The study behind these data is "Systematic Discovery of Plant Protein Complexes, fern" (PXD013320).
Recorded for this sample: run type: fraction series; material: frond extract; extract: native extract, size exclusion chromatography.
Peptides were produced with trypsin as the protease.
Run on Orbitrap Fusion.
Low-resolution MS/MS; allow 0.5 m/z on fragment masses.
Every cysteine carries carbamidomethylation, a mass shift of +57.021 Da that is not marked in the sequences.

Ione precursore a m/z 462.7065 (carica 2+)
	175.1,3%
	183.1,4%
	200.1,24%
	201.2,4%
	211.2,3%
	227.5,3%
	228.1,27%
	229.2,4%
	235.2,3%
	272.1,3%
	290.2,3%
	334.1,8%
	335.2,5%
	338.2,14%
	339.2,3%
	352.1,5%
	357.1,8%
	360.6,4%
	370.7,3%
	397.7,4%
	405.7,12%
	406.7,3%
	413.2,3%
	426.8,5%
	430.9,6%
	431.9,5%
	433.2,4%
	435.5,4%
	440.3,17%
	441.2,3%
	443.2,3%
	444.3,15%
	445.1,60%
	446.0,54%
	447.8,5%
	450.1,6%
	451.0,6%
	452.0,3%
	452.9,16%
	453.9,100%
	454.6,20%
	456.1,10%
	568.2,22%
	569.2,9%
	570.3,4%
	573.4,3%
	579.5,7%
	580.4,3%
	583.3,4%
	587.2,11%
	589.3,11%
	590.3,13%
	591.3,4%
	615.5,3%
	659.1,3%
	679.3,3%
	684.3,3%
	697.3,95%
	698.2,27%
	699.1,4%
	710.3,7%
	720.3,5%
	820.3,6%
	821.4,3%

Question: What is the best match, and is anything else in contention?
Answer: NLEDDYR - secure, 99%

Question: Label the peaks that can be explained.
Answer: y1 at 175.1, a2 at 200.1, b2 at 228.1, y2 at 338.2, b3 at 357.1, y6 2+ at 405.7, prec-H2O 2+ at 453.9, y4 at 568.2, b5 at 587.2, y5-H2O at 679.3, y5 at 697.3, y5 isotope at 698.2